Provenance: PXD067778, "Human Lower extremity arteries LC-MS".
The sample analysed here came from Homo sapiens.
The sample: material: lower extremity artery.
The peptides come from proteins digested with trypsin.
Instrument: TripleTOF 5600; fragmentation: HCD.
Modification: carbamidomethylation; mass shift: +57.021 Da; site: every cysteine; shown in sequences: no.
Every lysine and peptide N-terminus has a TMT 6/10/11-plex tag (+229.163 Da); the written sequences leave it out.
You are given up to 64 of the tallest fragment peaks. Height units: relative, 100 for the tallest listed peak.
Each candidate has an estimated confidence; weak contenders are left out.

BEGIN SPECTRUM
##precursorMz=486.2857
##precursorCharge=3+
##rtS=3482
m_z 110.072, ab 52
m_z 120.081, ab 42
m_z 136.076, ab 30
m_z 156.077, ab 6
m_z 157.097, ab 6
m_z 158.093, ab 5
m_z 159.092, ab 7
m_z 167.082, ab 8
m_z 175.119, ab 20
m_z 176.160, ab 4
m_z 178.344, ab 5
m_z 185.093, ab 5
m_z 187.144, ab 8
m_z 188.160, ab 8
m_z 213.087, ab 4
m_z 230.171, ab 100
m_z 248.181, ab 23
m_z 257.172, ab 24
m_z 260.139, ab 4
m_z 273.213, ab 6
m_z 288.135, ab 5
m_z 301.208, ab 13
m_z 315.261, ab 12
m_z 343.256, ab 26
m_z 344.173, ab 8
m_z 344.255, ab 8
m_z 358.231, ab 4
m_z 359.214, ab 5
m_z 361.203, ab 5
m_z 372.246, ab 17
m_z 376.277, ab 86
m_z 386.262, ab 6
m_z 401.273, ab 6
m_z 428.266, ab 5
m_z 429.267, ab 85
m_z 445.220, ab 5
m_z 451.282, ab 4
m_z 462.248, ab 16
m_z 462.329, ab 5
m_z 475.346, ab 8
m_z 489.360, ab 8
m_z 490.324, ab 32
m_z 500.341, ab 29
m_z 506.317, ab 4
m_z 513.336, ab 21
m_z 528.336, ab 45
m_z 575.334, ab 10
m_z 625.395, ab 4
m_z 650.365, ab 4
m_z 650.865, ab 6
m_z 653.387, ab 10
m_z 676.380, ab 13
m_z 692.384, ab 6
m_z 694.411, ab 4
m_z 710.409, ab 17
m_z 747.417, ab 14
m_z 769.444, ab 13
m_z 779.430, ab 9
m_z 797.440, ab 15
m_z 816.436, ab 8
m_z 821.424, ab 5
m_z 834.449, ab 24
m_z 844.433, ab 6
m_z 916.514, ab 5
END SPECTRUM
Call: IFYGSFHK (prob. 0.50) or LFYGSFHK (prob. 0.50)
These differ only by I and L, which have the same mass.
Peak annotations, taking the likeliest candidate:
- 110.072: imm(H)
- 120.081: imm(F)
- 136.076: imm(Y)
- 230.171: cleaved tag
- 257.172: y2++
- 315.261: a1+
- 343.256: b1+
- 376.277: y1+
- 462.329: a2+
- 490.324: b2+
- 513.336: y2+
- 625.395: a3+
- 653.387: b3+
- 710.409: b4+
- 769.444: a5+
- 779.430: b5-H2O+
- 797.440: b5+
Likely also present: AAGVPSATITWR, charge 3, m/z 486.95; its peaks: y1+ 175.119, b2+ 372.246, b3+ 429.267, y3+ 462.248, b4+ 528.336, y4+ 575.334, y5+ 676.380, y6+ 747.417, y7+ 834.449